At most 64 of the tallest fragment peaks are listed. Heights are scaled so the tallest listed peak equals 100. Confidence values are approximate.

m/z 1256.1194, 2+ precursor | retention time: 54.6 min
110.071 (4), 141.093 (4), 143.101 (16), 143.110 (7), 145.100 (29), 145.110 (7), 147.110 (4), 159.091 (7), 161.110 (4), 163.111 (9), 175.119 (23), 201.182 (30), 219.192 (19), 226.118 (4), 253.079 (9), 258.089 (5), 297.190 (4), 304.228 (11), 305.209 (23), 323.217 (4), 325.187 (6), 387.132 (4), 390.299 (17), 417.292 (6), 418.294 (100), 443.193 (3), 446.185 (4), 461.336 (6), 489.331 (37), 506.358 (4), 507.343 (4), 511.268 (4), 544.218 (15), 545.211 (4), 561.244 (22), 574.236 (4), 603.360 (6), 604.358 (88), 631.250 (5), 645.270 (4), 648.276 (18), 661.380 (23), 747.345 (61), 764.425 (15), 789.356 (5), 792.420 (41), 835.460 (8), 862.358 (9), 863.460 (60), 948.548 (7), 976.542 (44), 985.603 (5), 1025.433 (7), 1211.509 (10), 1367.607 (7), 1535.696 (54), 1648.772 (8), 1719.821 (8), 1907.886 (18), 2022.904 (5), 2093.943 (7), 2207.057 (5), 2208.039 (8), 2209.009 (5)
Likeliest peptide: [+304.2054]-LAN[+0.9840]GMALPAGVWYDVSPC[+57.0215]ER [0.99]
Calculated monoisotopic mass: 2510.2241 Da
Error: +0.1 ppm
Matched intensity: 75%
Backbone bonds with an ion: 15 of 19
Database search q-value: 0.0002
Species: Penaeus vannamei
Observed mass: 2510.224 Da
Stretches of unproven order: P8-A9, G10-V11, P17-E19
Fragment annotation:
175.119 y1
561.244 y4
648.276 y5
747.345 y6
862.358 y7
1025.433 y8
1211.509 y9
1367.607 y11
1535.696 y13
1648.772 y14
1719.821 y15
1907.886 y17
2022.904 y18
2093.943 y19
418.294 b1
489.331 b2
604.358 b3
661.380 b4
792.420 b5
863.460 b6
976.542 b7
446.185 y3-H2O
544.218 y4-NH3
631.250 y5-NH3
390.299 a1
461.336 a2
764.425 a5
835.460 a6
948.548 a7
226.118 PAG internal
258.089 PC[+57.0215] internal
325.187 PAGV internal
387.132 PC[+57.0215]E internal
511.268 PAGVW internal
159.091 imm(W)

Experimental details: Species sampled: Penaeus vannamei. Sample conditions: material: hepatopancreas; treatment: white spot syndrome virus infection; time: 12 h post infection. The proteins underwent trypsin digestion. MS used: Q Exactive HF.